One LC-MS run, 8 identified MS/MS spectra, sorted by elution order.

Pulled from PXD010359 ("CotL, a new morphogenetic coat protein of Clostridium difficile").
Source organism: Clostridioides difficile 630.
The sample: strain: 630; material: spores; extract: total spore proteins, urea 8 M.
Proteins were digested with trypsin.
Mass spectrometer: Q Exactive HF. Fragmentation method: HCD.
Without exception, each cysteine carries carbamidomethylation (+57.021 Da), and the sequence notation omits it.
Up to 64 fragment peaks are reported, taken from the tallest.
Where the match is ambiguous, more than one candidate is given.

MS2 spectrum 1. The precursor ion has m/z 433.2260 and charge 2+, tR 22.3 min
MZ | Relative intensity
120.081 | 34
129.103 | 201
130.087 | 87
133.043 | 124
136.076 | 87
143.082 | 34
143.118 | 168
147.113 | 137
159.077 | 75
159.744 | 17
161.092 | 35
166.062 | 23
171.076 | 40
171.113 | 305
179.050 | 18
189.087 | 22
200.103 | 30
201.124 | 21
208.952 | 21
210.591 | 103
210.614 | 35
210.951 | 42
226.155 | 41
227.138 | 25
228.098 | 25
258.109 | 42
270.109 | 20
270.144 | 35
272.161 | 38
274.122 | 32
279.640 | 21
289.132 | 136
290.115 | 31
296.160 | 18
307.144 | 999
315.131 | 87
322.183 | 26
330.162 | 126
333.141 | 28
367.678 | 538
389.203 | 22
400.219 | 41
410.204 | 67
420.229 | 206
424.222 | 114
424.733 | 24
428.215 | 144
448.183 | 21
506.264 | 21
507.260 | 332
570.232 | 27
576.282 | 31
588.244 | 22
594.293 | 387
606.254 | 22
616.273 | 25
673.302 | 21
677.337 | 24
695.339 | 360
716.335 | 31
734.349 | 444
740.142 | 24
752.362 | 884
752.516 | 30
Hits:
- LGTSSICK (prob. 0.99)
Marked peaks:
129.103	y1-H2O
130.087	y1-NH3
133.043	immonium C(cam)
143.118	a2
147.113	y1
159.077	int GT
161.092	int TS-CO
171.076	int TS-H2O
171.113	b2
189.087	int TS
201.124	int SI
272.161	b3
274.122	int IC
289.132	y2-H2O
290.115	y2-NH3
307.144	y2
333.141	int GTSS
367.678	y7-H2O++
389.203	int TSSI
420.229	y3
424.222	prec-H2O++
428.215	b5-H2O
448.183	int SSIC
507.260	y4
576.282	y5-H2O
594.293	y5
677.337	y6-H2O
695.339	y6
734.349	y7-H2O
752.362	y7

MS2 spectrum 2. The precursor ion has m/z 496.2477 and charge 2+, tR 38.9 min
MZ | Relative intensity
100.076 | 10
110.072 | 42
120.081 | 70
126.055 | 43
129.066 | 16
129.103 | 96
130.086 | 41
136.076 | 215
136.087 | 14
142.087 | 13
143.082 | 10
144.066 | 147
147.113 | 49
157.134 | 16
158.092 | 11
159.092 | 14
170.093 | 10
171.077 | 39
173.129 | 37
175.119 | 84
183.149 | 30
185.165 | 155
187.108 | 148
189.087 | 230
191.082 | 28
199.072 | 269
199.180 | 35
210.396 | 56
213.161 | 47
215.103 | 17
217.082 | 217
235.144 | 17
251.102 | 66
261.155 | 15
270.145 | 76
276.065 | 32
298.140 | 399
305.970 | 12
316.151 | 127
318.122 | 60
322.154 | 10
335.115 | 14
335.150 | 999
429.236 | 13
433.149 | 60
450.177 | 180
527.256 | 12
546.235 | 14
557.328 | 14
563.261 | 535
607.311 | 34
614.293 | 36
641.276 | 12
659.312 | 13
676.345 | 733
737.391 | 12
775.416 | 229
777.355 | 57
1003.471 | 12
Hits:
- DTVIIDCR (prob. 0.99)
Marked peaks:
158.092	y1-NH3
175.119	y1
185.165	int VI-CO
189.087	a2
199.072	b2-H2O
213.161	int VI
217.082	b2
276.065	int DC
298.140	b3-H2O
316.151	b3
318.122	y2-NH3
335.150	y2
429.236	b4
433.149	y3-NH3
450.177	y3
546.235	y4-NH3
563.261	y4
659.312	y5-NH3
676.345	y5
775.416	y6

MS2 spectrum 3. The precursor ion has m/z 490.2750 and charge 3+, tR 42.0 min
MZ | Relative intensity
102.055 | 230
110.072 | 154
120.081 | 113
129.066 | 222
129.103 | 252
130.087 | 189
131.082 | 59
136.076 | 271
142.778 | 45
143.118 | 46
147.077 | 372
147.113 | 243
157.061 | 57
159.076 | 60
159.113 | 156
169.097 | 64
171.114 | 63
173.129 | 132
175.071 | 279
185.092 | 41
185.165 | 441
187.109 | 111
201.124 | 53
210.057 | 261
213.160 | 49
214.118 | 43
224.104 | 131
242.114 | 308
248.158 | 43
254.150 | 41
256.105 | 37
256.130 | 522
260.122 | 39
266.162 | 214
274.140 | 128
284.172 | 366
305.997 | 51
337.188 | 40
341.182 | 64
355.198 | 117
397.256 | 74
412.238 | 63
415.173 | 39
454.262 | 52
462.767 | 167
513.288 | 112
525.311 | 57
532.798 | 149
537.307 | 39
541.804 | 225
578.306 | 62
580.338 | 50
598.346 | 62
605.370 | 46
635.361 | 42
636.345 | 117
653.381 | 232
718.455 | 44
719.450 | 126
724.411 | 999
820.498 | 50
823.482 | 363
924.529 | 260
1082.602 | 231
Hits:
- SSVIGTTVAQQIHK (prob. 0.99)
Marked peaks:
110.072	immonium H
129.103	y1-H2O
130.087	y1-NH3
131.082	int GT-CO
143.118	int IG-CO
147.077	a2
147.113	y1
157.061	b2-H2O
159.076	int GT
159.113	int SV-CO
169.097	int SV-H2O
171.114	int IG
173.129	int TV-CO
175.071	b2
185.165	int VI-CO
187.109	int SV
201.124	int TV
213.160	int VI
256.130	b3-H2O
266.162	y2-H2O
274.140	b3
284.172	y2
397.256	y3
412.238	y7++
462.767	y8++
513.288	y9++
525.311	y4
532.798	y10-H2O++
541.804	y10++
598.346	y11++
636.345	y5-NH3
653.381	y5
724.411	y6
823.482	y7
924.529	y8
1082.602	y10

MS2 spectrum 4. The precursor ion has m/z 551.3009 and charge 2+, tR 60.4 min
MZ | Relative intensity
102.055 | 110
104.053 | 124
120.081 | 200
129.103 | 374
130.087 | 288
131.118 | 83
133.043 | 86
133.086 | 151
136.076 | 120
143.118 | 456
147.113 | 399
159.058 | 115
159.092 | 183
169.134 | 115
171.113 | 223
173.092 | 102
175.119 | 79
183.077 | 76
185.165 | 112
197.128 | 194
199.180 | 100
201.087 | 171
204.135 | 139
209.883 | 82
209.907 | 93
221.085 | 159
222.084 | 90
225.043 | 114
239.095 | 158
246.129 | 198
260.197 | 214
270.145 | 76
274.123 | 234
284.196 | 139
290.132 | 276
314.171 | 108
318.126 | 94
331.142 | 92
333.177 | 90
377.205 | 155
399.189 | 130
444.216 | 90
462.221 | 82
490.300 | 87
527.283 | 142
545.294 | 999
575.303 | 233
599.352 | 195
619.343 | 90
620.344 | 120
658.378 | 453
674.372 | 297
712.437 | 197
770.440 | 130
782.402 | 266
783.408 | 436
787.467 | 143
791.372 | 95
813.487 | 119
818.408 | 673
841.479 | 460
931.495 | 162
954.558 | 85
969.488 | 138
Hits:
- GLICLPATEK (prob. 0.99)
Marked peaks:
102.055	immonium E
129.103	y1-H2O
130.087	y1-NH3
133.043	immonium C(cam)
143.118	a2
147.113	y1
171.113	b2
270.145	int PAT
284.196	b3
377.205	y3
399.189	int PATE
527.283	y5-H2O
545.294	y5
658.378	y6
818.408	y7
931.495	y8

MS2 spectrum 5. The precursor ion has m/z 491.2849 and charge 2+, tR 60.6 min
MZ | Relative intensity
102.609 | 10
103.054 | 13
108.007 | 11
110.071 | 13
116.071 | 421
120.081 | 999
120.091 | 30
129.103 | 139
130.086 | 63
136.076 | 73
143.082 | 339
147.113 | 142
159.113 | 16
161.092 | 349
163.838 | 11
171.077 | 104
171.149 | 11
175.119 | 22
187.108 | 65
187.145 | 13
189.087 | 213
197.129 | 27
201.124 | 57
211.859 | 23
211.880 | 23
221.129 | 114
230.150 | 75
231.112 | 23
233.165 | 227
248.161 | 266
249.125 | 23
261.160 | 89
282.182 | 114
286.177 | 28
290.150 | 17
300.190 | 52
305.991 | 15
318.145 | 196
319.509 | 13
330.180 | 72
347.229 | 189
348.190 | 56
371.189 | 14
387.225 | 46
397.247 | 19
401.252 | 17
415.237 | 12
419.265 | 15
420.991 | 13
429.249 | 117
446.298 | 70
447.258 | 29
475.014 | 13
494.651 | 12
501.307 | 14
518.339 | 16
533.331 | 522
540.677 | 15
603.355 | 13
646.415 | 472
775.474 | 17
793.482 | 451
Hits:
- STFLSVVTK (prob. 0.99)
Marked peaks:
120.081	immonium F
129.103	y1-H2O
130.086	y1-NH3
147.113	y1
159.113	int SV-CO
161.092	a2
171.077	b2-H2O
187.108	int SV
189.087	b2
201.124	int LS
221.129	int TF-CO
230.150	y2-H2O
231.112	int TF-H2O
233.165	int FL-CO
248.161	y2
249.125	int TF
261.160	int FL
282.182	int LSV-H2O
286.177	int SVV
300.190	int LSV
318.145	b3-H2O
330.180	int FLS-H2O
347.229	y3
348.190	int FLS
387.225	int SVVT
397.247	y7++
446.298	y4
447.258	int FLSV
533.331	y5
646.415	y6
775.474	y7-H2O
793.482	y7

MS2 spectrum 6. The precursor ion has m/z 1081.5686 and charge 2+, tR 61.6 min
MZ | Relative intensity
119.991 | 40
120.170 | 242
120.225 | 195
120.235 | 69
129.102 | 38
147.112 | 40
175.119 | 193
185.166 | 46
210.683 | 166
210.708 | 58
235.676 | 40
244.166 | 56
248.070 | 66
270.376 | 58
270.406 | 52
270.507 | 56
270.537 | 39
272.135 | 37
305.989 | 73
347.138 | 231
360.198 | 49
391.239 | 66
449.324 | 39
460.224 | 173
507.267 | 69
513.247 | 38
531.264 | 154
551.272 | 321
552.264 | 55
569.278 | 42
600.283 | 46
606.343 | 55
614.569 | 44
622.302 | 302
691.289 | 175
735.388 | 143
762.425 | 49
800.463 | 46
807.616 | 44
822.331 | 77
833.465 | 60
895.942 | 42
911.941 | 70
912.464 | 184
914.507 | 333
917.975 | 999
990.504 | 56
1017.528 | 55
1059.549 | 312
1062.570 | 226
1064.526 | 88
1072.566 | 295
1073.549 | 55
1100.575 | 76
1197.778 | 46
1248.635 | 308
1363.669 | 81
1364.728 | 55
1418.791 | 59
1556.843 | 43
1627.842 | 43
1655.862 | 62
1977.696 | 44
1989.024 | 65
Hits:
- IVDTTLRDGEQTAGVVFANR (prob. 0.99)
Marked peaks:
175.119	y1
185.166	a2
272.135	y2-NH3
360.198	y3
507.267	y4
606.343	y5
762.425	y7
833.465	y8
917.975	y17++
1062.570	y10
1072.566	prec-H2O++
1248.635	y12
1363.669	y13
1655.862	b16

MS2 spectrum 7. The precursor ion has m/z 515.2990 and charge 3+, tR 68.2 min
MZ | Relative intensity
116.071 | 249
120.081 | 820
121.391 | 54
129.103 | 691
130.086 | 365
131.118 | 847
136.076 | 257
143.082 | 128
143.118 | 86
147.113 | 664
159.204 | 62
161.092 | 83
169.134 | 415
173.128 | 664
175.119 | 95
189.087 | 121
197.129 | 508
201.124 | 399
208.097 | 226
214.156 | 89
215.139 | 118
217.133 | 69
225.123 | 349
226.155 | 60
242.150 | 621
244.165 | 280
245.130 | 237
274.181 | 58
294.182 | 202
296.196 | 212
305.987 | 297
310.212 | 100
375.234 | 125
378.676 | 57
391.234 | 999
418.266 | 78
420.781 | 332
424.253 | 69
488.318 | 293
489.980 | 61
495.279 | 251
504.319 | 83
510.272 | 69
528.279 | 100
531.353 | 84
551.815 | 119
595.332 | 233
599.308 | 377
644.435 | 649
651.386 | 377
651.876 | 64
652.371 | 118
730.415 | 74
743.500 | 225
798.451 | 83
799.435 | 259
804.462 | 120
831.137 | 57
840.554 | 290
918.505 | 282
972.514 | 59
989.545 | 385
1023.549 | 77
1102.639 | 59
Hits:
- LQISIANGDKIPFK (prob. 0.99)
Marked peaks:
120.081	immonium F
129.103	y1-H2O
130.086	y1-NH3
147.113	y1
214.156	a2
225.123	b2-NH3
242.150	b2
294.182	y2
391.234	y3
424.253	b4-H2O
495.279	y9++
504.319	y4
551.815	y10++
595.332	y11++
651.876	y12++
730.415	y6-NH3
804.462	y7
918.505	y8
972.514	y9-NH3
989.545	y9
1023.549	b10-NH3

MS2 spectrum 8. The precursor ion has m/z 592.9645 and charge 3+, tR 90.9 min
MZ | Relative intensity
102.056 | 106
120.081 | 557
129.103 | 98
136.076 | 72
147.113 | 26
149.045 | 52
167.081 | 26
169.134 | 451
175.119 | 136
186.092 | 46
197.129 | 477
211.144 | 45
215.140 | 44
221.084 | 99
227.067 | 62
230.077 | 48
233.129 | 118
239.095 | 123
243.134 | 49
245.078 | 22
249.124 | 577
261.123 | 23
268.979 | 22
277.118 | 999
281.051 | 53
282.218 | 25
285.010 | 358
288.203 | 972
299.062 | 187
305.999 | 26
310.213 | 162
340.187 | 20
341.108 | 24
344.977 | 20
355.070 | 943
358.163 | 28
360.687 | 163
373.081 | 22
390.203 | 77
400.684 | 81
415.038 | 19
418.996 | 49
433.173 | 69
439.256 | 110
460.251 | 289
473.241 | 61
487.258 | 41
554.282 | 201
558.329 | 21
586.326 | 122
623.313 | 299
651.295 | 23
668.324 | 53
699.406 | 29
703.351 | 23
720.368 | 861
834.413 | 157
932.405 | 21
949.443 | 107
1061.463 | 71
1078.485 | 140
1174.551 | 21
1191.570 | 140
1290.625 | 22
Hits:
- FEIPVIEDNPYGDLR (prob. 0.99)
Marked peaks:
102.056	immonium E
120.081	immonium F
136.076	immonium Y
169.134	int PV-CO
175.119	y1
197.129	int PV
211.144	int IP
215.140	int EI-CO
227.067	int ED-H2O
230.077	int DN
233.129	int PY-CO
243.134	int EI
245.078	int ED
249.124	a2
261.123	int PY
277.118	b2
288.203	y2
310.213	int IPV
340.187	int EIP
358.163	int IED
360.687	y6++
390.203	b3
433.173	int PYGD
439.256	int EIPV
460.251	y4
487.258	b4
554.282	int PVIED
558.329	a5
586.326	b5
623.313	y5
668.324	int PVIEDN
699.406	b6
703.351	y6-NH3
720.368	y6
834.413	y7
932.405	y8-NH3
949.443	y8
1061.463	y9-NH3
1078.485	y9
1174.551	y10-NH3
1191.570	y10
1290.625	y11